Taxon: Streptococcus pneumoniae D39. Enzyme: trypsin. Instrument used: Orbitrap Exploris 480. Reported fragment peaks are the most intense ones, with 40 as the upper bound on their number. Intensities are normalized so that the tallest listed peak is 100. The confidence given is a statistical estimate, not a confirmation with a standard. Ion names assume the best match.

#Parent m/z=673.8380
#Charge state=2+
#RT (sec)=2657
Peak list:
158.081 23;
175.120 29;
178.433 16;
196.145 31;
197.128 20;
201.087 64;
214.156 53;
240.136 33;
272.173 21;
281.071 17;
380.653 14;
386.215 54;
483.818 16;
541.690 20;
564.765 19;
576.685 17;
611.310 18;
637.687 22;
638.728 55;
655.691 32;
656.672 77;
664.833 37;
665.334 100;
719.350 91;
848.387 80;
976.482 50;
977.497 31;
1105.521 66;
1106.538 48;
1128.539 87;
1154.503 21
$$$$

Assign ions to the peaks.
665.334 is parent-NH3 2+, 719.350 is y6, 848.387 is y7, 1105.521 is y9, 386.215 is y3, 214.156 is a2, 976.482 is y8, 664.833 is parent-H2O 2+, 175.120 is y1, 272.173 is y2, 611.310 is b5-NH3

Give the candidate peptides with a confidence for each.
QIEKEFADNPR (very strong, 99%)